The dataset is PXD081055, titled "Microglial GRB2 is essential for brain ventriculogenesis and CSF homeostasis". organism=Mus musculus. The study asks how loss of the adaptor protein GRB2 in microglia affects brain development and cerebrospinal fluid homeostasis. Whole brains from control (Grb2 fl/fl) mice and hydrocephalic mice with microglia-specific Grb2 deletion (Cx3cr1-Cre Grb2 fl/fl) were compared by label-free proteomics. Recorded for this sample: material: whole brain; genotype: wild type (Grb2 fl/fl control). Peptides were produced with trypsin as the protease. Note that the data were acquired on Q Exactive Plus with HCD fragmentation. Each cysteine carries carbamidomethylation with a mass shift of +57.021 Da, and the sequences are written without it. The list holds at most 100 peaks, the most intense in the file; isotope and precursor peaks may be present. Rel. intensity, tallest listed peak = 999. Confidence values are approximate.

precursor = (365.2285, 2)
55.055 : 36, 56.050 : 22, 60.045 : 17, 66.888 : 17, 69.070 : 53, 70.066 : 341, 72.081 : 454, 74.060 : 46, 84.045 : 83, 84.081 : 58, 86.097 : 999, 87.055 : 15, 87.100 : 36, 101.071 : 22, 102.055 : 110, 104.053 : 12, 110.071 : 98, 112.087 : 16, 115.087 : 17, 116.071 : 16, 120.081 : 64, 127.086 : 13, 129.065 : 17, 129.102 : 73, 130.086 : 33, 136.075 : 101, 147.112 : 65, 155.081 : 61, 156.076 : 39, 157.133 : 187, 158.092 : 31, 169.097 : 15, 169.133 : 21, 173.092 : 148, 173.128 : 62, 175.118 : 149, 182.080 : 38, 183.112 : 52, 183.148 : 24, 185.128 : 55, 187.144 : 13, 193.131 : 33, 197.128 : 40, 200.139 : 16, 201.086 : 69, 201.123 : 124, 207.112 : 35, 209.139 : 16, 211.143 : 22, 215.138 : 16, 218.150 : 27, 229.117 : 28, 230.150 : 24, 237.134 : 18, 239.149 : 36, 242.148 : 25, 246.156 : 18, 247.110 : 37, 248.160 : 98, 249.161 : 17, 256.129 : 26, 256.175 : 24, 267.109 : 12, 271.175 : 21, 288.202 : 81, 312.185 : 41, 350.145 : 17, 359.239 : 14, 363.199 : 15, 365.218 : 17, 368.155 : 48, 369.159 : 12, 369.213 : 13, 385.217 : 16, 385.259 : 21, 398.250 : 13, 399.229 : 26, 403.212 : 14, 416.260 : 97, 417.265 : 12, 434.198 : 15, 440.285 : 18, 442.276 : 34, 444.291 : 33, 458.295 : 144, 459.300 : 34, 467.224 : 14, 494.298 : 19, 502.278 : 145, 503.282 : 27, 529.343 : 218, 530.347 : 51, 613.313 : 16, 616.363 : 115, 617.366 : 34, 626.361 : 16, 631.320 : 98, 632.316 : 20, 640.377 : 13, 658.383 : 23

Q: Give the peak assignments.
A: y1 (147.112), y2 (248.160), y4 (458.295), y6 (616.363), b2 (201.123), b4 (369.213), y1-H2O (129.102), y1-NH3 (130.086), y2-H2O (230.150), y4-H2O (440.285), b2-H2O (183.112), a2 (173.128), SAP internal (256.129), immonium S (60.045), immonium P (70.066), immonium T (74.060), immonium K-NH3 (84.081), immonium L/I (86.097), immonium L/I iso1 (87.100), y2 iso1 (249.161), y4 iso1 (459.300), y6 iso1 (617.366)

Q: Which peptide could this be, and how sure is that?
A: ISAPLTK - 99%

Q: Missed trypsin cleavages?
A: Missed cleavages: none.

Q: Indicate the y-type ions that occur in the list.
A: y1, y2, y4 and y6.

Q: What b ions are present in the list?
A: b2 and b4.